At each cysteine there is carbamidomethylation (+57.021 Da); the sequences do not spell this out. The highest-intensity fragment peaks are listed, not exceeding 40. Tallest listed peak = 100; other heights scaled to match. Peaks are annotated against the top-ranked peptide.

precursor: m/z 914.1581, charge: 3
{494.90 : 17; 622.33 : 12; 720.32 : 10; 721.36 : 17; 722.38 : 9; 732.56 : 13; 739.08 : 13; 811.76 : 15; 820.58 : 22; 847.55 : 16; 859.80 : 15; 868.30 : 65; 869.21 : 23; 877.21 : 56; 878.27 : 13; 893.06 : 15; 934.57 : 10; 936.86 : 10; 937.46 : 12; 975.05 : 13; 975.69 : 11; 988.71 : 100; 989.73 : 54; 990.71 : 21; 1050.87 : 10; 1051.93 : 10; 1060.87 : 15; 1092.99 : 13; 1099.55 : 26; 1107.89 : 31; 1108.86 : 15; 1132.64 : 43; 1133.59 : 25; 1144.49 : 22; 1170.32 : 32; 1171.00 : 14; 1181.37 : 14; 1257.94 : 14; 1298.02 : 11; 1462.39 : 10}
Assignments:
622.33: y5
721.36: y6 +V
988.71: y9 +PVA
494.90: y9++
1092.99: y19++
720.32: b6
820.58: b14++
877.21: b15++ +L
975.05: b17++ +PV
1298.02: b23++
868.30: b15-H2O++ or b15-NH3++
937.46: y17++ or b8-NH3
722.38: y6 13C
989.73: y9 13C
Possible peptides: {"NLESLYFSNNKLESLPVAVFSLQK": "90%"}
Elemental formula: C126H198N30O38
Calculated monoisotopic mass: 2739.4483 Da
Intensity explained: 47%
Protein: Volume-regulated anion channel subunit LRRC8D (LRRC8D, Q7L1W4)
Residues: 707-730
Taxon: Homo sapiens
Measured neutral mass: 2739.452 Da

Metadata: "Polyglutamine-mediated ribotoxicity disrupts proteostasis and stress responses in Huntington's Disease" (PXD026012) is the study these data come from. Species listed for the study: Homo sapiens and Mus musculus. Proteins were proteolysed with trypsin. Low-resolution MS/MS; allow 0.5 m/z on fragment masses.